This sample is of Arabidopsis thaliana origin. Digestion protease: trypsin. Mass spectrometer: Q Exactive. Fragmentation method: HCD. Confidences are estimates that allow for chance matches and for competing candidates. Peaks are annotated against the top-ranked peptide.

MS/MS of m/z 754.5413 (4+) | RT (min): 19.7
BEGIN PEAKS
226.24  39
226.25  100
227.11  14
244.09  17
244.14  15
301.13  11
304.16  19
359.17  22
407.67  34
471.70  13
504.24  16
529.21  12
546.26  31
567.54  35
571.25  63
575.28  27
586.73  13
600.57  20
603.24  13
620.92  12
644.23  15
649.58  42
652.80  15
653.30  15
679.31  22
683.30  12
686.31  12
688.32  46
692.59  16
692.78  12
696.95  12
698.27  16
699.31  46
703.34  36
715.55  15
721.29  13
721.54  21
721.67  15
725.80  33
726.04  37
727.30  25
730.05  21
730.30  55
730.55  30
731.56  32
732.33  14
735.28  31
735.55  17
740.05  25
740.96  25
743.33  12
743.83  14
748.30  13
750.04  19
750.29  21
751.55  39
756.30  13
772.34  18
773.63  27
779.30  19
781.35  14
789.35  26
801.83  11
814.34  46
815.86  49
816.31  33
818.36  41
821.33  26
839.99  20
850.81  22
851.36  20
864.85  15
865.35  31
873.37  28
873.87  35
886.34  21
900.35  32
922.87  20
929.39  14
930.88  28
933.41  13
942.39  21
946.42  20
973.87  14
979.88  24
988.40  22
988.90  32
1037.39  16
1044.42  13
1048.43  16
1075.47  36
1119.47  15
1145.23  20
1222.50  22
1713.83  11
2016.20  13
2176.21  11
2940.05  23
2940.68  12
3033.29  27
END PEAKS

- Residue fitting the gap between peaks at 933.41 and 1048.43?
  Here the gap is 115.02, a match for aspartate (D) with its residue mass of 115.03.

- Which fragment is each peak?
  y2 304.16, y4 546.26, y6 732.33, y7 789.35, y9 933.41, y10 1048.43, y11 1119.47, y13²⁺ 652.80, y14²⁺ 688.32, y16²⁺ 781.35, y17²⁺ 864.85, y19²⁺ 979.88, y20²⁺ 1037.39, y25³⁺ 886.34, b2 244.14, b3 359.17, b5 571.25, b6 699.31, b7 814.34, b7²⁺ 407.67, b8 942.39, b8²⁺ 471.70, b9²⁺ 529.21, b10²⁺ 586.73, b11²⁺ 644.23, y14-H2O²⁺ 679.31, y15-H2O²⁺ 743.83, y16-H2O²⁺ 772.34, y17-H3PO4²⁺ 815.86, y18-H3PO4²⁺ 873.37, y19-H3PO4²⁺ 930.88, y20-H3PO4²⁺ 988.40, b2-NH3 227.11, prec-H3PO4⁴⁺ 730.05, prec-H2O⁴⁺ 750.04, prec-NH3⁴⁺ 750.29, int(ADG) 244.09, y13²⁺ isotope 653.30, prec-H3PO4⁴⁺ isotope 730.30, prec-H3PO4⁴⁺ 2nd isotope 730.55, y17²⁺ isotope 865.35, y18-H3PO4²⁺ isotope 873.87, y20-H3PO4²⁺ isotope 988.90

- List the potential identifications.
  SRDPDQDQDDDS[+79.9663]GEAGKADGSGGENQER
Assignment confidence: fairly high

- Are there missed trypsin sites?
  2 missed: after R2 and K17.